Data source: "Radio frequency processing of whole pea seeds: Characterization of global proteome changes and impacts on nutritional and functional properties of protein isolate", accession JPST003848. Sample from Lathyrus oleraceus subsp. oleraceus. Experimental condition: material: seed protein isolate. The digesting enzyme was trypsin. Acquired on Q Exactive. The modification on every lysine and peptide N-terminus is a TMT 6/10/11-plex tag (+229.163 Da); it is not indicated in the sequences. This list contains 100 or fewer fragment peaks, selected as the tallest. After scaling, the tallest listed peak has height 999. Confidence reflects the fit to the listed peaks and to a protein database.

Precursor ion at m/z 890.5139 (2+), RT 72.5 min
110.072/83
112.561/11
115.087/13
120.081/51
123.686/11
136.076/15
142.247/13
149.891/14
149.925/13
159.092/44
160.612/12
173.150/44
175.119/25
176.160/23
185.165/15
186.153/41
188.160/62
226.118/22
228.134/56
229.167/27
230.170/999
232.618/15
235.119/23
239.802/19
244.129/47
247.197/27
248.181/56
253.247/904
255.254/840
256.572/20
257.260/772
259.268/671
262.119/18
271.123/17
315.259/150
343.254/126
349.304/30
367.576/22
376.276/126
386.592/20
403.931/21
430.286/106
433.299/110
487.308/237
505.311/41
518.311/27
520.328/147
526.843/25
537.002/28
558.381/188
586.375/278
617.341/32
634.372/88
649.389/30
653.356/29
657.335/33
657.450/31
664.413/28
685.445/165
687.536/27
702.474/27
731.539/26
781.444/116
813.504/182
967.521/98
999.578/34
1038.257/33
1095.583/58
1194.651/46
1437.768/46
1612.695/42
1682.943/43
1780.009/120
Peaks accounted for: 376.28 y1, 433.30 y2, 520.33 y3, 634.37 y4, 781.44 y5, 967.52 y6, 1095.58 y7, 1194.65 y8, 1437.77 y11, 343.25 b1, 430.29 b2, 487.31 b3, 586.38 b4, 685.45 b5, 813.50 b6, 999.58 b7, 617.34 y4-NH3, 315.26 a1, 558.38 a4, 657.45 a5, 1780.01 precursor, 226.12 internal SGV-H2O, 244.13 internal SGV, 120.08 imm. F, 159.09 imm. W, 230.17 cleaved tag
Sequence: ISGVVQWFNSGK
Reliability: 99%
Modifications: only the fixed ones | Formula: C77[13C]8H132N18[15N]2O21 | Calculated monoisotopic mass: 1779.0085 Da | Error: +2.7 ppm | Backbone bonds with an ion: 11 of 11 | Measured neutral mass: 1779.013 Da | Order not shown by the fragments: none